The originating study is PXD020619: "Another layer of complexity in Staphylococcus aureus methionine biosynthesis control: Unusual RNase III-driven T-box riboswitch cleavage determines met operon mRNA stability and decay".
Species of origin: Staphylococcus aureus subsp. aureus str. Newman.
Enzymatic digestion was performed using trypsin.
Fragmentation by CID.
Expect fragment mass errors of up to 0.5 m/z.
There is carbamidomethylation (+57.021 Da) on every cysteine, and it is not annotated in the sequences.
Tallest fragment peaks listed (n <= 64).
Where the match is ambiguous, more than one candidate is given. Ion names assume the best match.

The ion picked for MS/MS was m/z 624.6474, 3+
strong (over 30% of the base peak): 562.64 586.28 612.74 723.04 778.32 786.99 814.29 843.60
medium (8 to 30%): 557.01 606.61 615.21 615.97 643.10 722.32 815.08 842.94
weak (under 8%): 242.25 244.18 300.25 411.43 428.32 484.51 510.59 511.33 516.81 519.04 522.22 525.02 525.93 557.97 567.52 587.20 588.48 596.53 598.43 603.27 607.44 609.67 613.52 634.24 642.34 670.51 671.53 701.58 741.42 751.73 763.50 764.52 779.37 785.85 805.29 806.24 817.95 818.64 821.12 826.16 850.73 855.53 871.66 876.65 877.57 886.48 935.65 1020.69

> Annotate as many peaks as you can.
- y14^3, 562.64
- y13^2, 786.99
- y12^2, 723.04
- y14^2, 843.60
- y10^2, 586.28
- y11^2, 643.10
- b3, 300.25
- b4, 428.32

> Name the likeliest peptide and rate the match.
  GELQCIGATTLDEYR(+10.01)K(+8.01) (prob. 99%)

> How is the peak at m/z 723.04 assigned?
The identity of the m/z 723.04 peak is y12^2: the last 12 residues (CIGATTLDEYRK), charge 2+.